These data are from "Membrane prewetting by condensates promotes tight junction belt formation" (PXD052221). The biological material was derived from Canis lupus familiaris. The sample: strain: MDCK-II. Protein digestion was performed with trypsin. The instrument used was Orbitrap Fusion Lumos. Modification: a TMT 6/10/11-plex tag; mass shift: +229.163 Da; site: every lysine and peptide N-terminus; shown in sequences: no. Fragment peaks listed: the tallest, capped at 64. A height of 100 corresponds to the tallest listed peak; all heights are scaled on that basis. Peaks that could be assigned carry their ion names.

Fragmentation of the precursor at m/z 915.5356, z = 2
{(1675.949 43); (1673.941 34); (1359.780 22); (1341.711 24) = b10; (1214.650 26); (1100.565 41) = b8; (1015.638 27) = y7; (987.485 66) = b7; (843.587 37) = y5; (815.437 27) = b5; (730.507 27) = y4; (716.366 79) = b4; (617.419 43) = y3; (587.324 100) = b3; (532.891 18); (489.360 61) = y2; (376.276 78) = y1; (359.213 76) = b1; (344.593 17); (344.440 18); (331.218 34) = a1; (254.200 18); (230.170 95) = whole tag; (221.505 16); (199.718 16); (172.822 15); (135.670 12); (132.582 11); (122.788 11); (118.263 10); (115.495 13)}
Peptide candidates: {"EIDEVGDLLQLK": 0.99}
Monoisotopic mass: 1829.0552 Da
Bond coverage: 9 of 11
Precursor neutral mass: 1829.057 Da